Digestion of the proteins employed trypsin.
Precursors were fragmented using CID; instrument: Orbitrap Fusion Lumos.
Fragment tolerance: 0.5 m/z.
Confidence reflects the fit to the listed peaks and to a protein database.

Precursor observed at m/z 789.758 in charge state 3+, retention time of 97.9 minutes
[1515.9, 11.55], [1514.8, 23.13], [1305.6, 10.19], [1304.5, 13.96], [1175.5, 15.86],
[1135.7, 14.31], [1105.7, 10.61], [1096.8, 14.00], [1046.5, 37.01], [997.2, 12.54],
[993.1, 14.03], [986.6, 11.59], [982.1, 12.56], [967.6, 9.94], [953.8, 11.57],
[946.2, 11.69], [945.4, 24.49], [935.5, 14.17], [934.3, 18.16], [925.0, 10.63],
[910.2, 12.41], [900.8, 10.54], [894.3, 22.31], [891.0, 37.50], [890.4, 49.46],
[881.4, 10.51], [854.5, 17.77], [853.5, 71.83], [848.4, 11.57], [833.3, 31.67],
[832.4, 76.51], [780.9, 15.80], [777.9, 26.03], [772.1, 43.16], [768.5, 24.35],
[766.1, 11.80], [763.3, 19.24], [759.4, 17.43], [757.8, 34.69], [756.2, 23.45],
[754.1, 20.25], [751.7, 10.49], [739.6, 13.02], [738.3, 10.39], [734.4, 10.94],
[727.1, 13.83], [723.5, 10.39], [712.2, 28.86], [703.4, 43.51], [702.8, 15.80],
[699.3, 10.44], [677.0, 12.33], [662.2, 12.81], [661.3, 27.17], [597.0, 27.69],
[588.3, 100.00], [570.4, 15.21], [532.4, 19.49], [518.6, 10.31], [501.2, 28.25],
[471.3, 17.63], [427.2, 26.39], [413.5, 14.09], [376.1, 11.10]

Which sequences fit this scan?
PGIDK[TMT6plex]LPIEETLEDSPQTR
Confidence in the match: 0.99
Competing matches: none

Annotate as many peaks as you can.
501.2  y4+
588.3  y5+
703.4  y6+
832.4  y7+
945.4  y8+
1175.5  y10+
1304.5  y11+
1514.8  y13+
993.1  y15++
1135.7  y18++
853.5  b6+
427.2  b6++
532.4  b8++
597.0  b9++
661.3  b10++
712.2  b11++
768.5  b12++
890.4  b14++
934.3  b15++
570.4  y5-H2O+
723.5  b5-NH3+
759.4  b12-H2O++
925.0  b15-H2O++
757.8  y13++ or y18+++
1046.5  y9+ or b17++
833.3  y7+ 13C
854.5  b6+ 13C
946.2  y8+ 13C
1305.6  y11+ 13C
1515.9  y13+ 13C

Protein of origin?
DCC-interacting protein 13-alpha (APPL1, Q9UKG1), residues 2 to 20.

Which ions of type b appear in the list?
b6, b8, b9, b10, b11, b12, b14 and b15.

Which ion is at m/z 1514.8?
The annotation at m/z 1514.8 is y13+, which stands for the last 13 residues (PIEETLEDSPQTR), charge 1+.